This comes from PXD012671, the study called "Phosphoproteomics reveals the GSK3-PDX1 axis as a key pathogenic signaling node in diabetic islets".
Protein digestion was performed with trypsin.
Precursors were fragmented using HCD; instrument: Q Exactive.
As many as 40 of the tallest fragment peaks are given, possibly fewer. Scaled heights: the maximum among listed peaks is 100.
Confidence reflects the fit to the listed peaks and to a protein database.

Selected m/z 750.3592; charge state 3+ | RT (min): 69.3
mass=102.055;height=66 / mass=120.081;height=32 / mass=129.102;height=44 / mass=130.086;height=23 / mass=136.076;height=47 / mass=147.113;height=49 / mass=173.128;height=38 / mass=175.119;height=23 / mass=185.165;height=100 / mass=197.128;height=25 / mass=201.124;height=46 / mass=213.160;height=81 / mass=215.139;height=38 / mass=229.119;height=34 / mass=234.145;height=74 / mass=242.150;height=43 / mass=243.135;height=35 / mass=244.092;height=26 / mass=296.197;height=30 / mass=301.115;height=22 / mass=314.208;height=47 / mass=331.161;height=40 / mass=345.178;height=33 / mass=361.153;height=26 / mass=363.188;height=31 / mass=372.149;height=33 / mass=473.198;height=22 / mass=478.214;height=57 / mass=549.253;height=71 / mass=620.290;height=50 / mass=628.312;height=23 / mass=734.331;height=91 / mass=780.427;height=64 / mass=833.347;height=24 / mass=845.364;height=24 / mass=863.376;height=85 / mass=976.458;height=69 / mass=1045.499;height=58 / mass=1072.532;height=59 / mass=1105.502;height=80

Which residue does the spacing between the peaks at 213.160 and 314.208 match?
Peak-to-peak difference 101.048; matches threonine (T), residue mass 101.048.

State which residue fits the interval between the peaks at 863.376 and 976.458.
A gap of 113.082 fits leucine or isoleucine (L/I), residue mass 113.084.

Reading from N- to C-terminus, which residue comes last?
K, that is, lysine.

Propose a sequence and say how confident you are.
LVTMQTAGNEVELENAADESK - 99%

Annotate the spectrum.
| m/z | ion |
|---|---|
| 102.055 | imm(E) |
| 129.102 | y1-H2O |
| 130.086 | y1-NH3 |
| 147.113 | y1 |
| 173.128 | int VT-CO |
| 185.165 | a2 |
| 201.124 | int VT |
| 213.160 | b2 |
| 215.139 | int EL-CO |
| 229.119 | int EV |
| 234.145 | y2 |
| 243.135 | int EL |
| 244.092 | int NE |
| 296.197 | b3-H2O |
| 301.115 | int GNE |
| 314.208 | b3 |
| 345.178 | y3-H2O |
| 361.153 | int TMQ |
| 363.188 | y3 |
| 372.149 | int AGNE |
| 478.214 | y4 |
| 549.253 | y5 |
| 620.290 | y6 |
| 734.331 | y7 |
| 845.364 | y8-H2O |
| 863.376 | y8 |
| 976.458 | y9 |
| 1045.499 | b10 |
| 1105.502 | y10 |

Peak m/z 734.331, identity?
m/z 734.331, ion y7, the last 7 residues (NAADESK), charge 1+.